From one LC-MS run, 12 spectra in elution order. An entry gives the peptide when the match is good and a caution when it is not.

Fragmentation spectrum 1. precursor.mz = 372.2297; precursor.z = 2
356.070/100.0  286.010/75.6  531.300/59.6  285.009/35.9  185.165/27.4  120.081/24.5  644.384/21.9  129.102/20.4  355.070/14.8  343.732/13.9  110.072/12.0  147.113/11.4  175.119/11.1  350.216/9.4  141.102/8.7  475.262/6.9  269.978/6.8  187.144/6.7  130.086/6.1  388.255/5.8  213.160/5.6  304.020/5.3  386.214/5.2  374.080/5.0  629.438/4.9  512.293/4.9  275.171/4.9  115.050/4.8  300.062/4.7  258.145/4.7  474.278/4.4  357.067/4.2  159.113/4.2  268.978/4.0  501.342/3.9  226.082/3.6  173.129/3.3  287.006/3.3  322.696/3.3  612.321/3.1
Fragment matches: no assignments
Proposed peptide: none found

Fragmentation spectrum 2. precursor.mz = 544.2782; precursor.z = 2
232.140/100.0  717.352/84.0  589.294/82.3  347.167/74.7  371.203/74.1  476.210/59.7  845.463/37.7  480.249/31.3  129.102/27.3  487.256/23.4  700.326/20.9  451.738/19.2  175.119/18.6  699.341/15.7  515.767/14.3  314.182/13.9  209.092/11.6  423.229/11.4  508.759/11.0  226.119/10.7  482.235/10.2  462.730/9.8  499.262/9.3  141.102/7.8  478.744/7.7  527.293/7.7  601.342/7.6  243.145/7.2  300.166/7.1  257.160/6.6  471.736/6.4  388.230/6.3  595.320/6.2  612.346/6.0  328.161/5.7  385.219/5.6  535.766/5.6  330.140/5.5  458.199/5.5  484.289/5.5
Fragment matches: y1 +R 175.119, y6 717.352, b2 +K[+114.0429]Q 371.203, y4-H2O 499.262, y6-H2O 699.341, y6-NH3 700.326, precursor-NH3²⁺ 535.766
Proposed peptide: K[+114.0429]QAEVNER
P(correct): 0.25

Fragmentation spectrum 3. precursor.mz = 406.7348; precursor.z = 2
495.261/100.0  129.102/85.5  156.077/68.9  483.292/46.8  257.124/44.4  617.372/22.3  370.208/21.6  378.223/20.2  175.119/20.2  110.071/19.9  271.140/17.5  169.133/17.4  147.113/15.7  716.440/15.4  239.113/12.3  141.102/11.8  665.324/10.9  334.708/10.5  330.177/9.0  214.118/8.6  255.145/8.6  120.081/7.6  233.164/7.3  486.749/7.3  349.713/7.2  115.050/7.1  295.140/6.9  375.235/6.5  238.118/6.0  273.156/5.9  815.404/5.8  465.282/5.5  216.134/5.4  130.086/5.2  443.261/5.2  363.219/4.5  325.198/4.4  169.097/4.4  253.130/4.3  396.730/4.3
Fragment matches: y1 +K 147.113, y5 483.292, b2 +KS 216.134, b3 +N 330.177, b4²⁺ +P 214.118, y1-H2O 129.102, y1-NH3 130.086
Proposed peptide: KSNPAPAK
P(correct): 0.55

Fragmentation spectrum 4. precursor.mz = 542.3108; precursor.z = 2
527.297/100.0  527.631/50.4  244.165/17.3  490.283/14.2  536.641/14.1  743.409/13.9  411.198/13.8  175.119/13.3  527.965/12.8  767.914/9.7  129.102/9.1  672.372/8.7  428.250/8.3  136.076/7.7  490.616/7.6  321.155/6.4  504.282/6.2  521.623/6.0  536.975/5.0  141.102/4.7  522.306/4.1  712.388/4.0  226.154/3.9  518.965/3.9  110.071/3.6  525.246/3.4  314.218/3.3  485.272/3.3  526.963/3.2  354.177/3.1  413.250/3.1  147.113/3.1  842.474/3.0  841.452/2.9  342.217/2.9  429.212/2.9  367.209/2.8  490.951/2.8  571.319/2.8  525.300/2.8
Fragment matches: no assignments
Proposed peptide: not identified

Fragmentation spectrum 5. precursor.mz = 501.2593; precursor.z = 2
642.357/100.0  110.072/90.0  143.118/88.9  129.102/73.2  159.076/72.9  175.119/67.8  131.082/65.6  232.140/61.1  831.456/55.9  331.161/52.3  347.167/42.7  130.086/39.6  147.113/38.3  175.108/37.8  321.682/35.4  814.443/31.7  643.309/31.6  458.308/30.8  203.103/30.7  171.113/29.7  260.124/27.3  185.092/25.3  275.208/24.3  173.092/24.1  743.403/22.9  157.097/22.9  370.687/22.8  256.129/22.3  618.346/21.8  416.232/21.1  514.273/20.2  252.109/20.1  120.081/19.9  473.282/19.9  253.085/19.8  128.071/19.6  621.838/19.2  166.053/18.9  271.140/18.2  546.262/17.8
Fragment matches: no assignments
Proposed peptide: unassigned

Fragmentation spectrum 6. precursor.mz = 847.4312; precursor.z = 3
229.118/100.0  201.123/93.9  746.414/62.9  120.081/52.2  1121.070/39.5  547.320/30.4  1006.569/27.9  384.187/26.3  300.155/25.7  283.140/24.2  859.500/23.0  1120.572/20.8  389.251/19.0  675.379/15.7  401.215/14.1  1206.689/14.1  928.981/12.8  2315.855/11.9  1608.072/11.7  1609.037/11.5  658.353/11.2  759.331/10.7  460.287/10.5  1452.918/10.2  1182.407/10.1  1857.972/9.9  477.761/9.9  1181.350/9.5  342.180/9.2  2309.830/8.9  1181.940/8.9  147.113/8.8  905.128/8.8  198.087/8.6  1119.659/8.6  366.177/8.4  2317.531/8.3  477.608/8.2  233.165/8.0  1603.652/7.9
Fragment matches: no assignments
Proposed peptide: none found

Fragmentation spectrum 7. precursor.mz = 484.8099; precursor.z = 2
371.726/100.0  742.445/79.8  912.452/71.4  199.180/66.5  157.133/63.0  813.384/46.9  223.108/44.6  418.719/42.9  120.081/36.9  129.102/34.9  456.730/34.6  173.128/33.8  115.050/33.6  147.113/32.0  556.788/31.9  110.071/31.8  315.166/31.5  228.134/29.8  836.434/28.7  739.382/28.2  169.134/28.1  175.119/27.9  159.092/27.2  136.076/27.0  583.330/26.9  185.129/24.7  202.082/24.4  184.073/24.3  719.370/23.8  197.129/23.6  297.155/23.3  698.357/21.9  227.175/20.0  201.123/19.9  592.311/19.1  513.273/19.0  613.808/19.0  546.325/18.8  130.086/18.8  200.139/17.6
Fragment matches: y1 +K 147.113, y5 546.325, y7 +PV 742.445, y7²⁺ 371.726, b2 +IL 227.175, y1-H2O 129.102, y1-NH3 130.086, a2 199.180, internal VNT-H2O 297.155, internal VNT 315.166
Proposed peptide: ILPVNTALK
P(correct): 0.55

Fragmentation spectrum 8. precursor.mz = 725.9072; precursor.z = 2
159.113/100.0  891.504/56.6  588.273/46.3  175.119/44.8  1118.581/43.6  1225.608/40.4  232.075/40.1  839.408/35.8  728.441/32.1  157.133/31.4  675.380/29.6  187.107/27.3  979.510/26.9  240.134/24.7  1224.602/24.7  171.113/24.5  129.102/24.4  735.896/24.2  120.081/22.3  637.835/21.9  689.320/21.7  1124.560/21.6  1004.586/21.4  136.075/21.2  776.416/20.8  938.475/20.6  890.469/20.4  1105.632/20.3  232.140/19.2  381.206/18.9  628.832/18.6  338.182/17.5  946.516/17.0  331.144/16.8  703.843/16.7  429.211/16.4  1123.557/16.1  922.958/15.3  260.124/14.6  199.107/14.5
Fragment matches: no assignments
Proposed peptide: no peptide assigned

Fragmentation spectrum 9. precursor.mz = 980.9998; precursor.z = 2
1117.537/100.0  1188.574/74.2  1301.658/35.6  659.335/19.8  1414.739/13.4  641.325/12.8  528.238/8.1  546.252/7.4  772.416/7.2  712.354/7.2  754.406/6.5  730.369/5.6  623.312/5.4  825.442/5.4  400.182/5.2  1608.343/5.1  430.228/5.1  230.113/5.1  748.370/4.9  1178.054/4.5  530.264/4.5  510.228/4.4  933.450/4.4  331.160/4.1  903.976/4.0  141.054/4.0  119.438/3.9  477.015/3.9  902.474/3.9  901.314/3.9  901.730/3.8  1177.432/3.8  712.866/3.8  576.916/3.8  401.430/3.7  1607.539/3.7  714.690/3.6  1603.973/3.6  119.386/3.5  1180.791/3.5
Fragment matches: no assignments
Proposed peptide: no confident match

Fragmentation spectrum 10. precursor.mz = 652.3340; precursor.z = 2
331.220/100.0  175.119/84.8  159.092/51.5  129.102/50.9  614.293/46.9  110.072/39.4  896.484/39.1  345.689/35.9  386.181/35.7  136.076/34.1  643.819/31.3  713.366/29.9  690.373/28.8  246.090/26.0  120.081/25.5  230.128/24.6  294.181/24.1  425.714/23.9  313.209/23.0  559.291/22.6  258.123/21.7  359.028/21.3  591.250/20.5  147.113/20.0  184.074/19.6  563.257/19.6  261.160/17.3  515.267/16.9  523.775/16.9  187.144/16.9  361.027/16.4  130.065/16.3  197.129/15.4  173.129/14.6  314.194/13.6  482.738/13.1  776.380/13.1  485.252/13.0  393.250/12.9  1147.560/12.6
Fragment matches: y1 +R 175.119, y2 +R 331.220, y5 +MID 690.373, y5²⁺ 345.689, y8²⁺ +QLD 523.775, y9²⁺ +A 559.291, b2 +WA 258.123, b3 +Q 386.181, b5 +LD 614.293, y2-H2O 313.209, y2-NH3 314.194, a2 230.128, precursor-NH3²⁺ 643.819, imm(W) 159.092
Proposed peptide: WAQLDMIDRR
P(correct): 0.85

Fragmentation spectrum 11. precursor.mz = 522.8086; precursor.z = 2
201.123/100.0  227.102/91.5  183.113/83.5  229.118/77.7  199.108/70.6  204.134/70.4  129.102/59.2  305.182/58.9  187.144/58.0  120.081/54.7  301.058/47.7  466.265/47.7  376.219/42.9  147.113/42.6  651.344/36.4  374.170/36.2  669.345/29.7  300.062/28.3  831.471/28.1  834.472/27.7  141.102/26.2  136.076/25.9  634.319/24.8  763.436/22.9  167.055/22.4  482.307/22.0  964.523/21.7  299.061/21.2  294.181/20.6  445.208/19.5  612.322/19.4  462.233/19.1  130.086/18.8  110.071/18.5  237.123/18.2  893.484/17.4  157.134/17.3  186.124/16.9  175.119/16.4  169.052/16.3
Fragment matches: y1 +K 147.113, y2 +F 294.181, y5²⁺ +TLT 305.182, y7 +GP 763.436, y8 +A 834.472, y9²⁺ +P 466.265, y1-H2O 129.102, y1-NH3 130.086, imm(F) 120.081
Proposed peptide: LPAGPTLTFK
P(correct): 0.95

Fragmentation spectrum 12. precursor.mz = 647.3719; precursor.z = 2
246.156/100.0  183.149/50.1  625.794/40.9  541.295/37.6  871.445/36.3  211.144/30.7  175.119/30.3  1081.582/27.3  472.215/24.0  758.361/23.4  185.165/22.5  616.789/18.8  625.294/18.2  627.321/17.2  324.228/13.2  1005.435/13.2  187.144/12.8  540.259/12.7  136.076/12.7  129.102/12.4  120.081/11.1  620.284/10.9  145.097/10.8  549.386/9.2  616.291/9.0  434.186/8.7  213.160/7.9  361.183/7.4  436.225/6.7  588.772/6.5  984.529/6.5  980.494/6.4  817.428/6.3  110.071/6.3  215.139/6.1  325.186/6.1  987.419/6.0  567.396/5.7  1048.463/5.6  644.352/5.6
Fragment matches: y1 +R 175.119, y5 627.321, y6 +M 758.361, y7 +L 871.445, y7²⁺ 436.225, y8 +I 984.529, y9 +P 1081.582, y9²⁺ 541.295, b2 +VL 213.160, a2 185.165, internal LPI 324.228, imm(H) 110.071
Proposed peptide: VLPILMSHIDR
P(correct): 0.95

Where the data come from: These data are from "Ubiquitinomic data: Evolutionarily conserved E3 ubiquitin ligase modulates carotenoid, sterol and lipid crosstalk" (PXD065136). The sample was sourced from Phaffia rhodozyma. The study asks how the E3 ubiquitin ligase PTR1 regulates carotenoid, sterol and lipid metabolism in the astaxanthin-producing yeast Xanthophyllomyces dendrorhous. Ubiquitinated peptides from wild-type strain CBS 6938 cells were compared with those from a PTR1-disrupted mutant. Proteins were extracted from 12 h cultures in urea buffer, alkylated with iodoacetamide, digested with trypsin and desalted on C18. K-ε-GG peptides were enriched by antibody. Analysis used nanoLC C18 on a Q Exactive HF-X in positive mode, DDA top20 with HCD. Recorded for this sample: strain: CBS 6938; material: cells; time: 12 h culture; extract: K-ε-GG ubiquitin remnant peptide enrichment. The peptides result from digestion with trypsin. Fragment spectra were generated by HCD and measured on Q Exactive HF-X.